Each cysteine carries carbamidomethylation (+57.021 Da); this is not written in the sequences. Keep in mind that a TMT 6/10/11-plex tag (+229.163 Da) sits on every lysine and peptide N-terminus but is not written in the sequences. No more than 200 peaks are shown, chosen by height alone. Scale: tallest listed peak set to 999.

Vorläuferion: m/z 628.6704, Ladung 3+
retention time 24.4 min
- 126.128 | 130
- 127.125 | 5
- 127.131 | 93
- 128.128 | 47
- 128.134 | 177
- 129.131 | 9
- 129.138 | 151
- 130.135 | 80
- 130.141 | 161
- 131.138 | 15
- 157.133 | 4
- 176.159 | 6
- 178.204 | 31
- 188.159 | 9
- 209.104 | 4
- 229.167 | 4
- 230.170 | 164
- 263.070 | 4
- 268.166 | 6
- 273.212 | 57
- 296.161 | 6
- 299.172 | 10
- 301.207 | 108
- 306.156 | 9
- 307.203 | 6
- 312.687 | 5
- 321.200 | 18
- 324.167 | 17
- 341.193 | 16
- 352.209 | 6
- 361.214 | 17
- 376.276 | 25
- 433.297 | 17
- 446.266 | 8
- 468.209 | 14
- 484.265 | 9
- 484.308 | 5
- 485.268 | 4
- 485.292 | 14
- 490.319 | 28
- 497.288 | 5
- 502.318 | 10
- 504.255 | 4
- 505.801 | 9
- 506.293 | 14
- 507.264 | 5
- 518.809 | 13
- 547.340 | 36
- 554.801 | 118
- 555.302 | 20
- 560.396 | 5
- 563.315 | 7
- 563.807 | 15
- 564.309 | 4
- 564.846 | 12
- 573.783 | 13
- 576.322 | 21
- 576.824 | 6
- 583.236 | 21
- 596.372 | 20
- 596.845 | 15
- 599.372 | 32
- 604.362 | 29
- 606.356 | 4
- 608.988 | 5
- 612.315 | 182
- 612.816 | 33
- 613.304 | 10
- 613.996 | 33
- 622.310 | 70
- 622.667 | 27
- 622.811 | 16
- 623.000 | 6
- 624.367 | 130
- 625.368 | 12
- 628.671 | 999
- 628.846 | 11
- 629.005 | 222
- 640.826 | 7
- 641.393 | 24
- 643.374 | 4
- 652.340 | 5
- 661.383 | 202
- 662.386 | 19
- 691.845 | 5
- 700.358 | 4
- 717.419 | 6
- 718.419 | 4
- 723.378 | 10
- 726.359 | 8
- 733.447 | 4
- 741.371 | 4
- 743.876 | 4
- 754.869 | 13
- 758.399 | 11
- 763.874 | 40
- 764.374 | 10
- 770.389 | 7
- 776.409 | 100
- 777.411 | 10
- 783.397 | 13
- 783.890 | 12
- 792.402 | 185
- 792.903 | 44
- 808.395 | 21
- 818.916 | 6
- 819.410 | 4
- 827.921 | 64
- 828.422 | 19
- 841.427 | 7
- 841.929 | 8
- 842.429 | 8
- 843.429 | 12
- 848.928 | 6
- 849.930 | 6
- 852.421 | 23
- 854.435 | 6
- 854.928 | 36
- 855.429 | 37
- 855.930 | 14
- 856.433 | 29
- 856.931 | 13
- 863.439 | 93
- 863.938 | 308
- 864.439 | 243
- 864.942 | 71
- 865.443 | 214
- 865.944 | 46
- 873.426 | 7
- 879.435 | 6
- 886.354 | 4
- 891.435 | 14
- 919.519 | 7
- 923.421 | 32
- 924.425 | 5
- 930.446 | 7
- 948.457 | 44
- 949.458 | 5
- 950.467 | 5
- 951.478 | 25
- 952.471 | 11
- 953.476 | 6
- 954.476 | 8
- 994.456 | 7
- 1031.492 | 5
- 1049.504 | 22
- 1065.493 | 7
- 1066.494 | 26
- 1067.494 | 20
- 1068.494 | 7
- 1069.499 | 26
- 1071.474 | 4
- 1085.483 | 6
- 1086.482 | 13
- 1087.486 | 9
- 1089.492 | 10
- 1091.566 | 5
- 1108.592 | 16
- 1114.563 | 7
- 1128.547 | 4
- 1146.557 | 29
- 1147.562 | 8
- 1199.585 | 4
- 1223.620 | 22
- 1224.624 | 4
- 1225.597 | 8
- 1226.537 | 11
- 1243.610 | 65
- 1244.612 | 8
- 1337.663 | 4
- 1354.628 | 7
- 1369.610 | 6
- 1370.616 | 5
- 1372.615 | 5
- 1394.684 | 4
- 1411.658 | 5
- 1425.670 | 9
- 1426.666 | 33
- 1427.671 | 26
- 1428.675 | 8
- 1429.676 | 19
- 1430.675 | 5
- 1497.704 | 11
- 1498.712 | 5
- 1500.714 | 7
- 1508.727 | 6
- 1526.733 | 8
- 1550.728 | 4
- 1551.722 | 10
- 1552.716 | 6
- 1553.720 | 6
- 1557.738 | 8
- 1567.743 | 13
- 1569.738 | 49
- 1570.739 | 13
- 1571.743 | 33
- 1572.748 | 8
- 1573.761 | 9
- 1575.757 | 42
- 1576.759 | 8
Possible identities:
1. APSRPPTGDDGGGGGK (0.99)
Formula: C73[13C]8H132N22[15N]2O27; Theoretical neutral mass: 1882.9903 Da; Precursor error: -0.5 ppm; Intensity explained: 64%; Bonds covered: 15 of 15; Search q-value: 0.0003; Protein match: Lipopolysaccharide-responsive and beige-like anchor protein (Lrba, Q9ESE1); Observed mass: 1882.989 Da; Order not fixed by the main ion series: none
Peak assignments: [(126.128, "tag reporter"), (127.125, "tag reporter"), (127.131, "tag reporter"), (128.128, "tag reporter"), (128.134, "tag reporter"), (129.131, "tag reporter"), (129.138, "tag reporter"), (130.135, "tag reporter"), (130.141, "tag reporter"), (131.138, "tag reporter"), (230.170, "intact tag"), (273.212, "a(1)"), (296.161, "int(PPT)"), (301.207, "b(1)"), (312.687, "b(4)-NH3++"), (321.200, "b(4)++"), (341.193, "int(PSR)"), (361.214, "b(5)-NH3++"), (376.276, "y(1)"), (433.297, "y(2)"), (468.209, "int(PPTGD)"), (485.292, "b(3)"), (490.319, "y(3)"), (497.288, "b(8)++"), (547.340, "y(4)"), (554.801, "b(9)++"), (555.302, "b(9)++ M+1"), (573.783, "y(11)++"), (583.236, "int(PPTGDD)"), (604.362, "y(5)"), (612.315, "b(10)++"), (612.816, "b(10)++ M+1"), (613.304, "y(12)-H2O++"), (622.310, "y(12)++"), (622.667, "parent-H2O+++"), (622.811, "y(12)++ M+1"), (623.000, "parent-H2O+++ M+1"), (624.367, "b(4)-NH3"), (625.368, "b(4)-NH3 M+1"), (628.671, "parent+++"), (629.005, "parent+++ M+1"), (640.826, "b(11)++"), (641.393, "b(4)"), (661.383, "y(6)"), (662.386, "y(6) M+1"), (691.845, "y(13)-NH3++"), (700.358, "y(13)++"), (726.359, "b(14)++"), (743.876, "y(14)++"), (754.869, "b(15)++"), (758.399, "y(7)-H2O"), (776.409, "y(7)"), (777.411, "y(7) M+1"), (783.397, "y(15)-H2O++"), (792.402, "y(15)++"), (792.903, "y(15)++ M+1"), (873.426, "y(8)-H2O"), (891.435, "y(8)"), (919.519, "b(7)-NH3"), (930.446, "y(9)-H2O"), (948.457, "y(9)"), (949.458, "y(9) M+1"), (950.467, "y(9) M+2"), (1031.492, "y(10)-H2O"), (1049.504, "y(10)"), (1091.566, "b(9)-NH3"), (1108.592, "b(9)"), (1128.547, "y(11)-H2O"), (1146.557, "y(11)"), (1147.562, "y(11) M+1"), (1223.620, "b(10)"), (1224.624, "b(10) M+1"), (1225.597, "y(12)-H2O"), (1243.610, "y(12)"), (1244.612, "y(12) M+1"), (1337.663, "b(12)"), (1394.684, "b(13)"), (1508.727, "b(15)")]

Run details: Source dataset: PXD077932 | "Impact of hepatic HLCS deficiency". Organism of origin: Mus musculus. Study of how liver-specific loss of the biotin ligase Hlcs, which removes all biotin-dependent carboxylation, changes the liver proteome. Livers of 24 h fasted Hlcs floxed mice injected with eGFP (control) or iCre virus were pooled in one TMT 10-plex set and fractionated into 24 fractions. Conditions of this sample: run type: fraction series; material: liver; genotype: Hlcs floxed; time: 24 h fasted; tmt mix: eGFP-injected control and iCre-injected Hlcs liver knockout; fraction: 16. The proteins underwent trypsin digestion. Instrument and fragmentation method: Orbitrap Fusion Lumos, HCD.